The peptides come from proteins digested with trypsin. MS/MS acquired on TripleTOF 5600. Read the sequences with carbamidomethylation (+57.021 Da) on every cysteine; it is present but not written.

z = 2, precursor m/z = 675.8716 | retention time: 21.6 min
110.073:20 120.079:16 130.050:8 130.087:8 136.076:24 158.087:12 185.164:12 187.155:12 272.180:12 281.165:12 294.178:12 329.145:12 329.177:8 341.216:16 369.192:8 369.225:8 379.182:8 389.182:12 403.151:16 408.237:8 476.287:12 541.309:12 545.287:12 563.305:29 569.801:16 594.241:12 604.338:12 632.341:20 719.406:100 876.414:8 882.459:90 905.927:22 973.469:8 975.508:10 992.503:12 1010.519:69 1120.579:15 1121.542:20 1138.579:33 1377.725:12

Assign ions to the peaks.
476.287 (y4) | 563.305 (y5) | 719.406 (y7) | 882.459 (y8) | 1010.519 (y9) | 1138.579 (y10) | 569.801 (y10(2+)) | 341.216 (b3) | 632.341 (b5) | 992.503 (y9-18) | 1120.579 (y10-18) | 1121.542 (y10-17) | 185.164 (a2) | 604.338 (a5) | 136.076 (Y immonium)

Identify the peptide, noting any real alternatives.
VLQQYGVSITSR (confident)

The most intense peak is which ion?
m/z 719.406 is assigned as y7, that is, the last 7 residues (GVSITSR), charge 1+.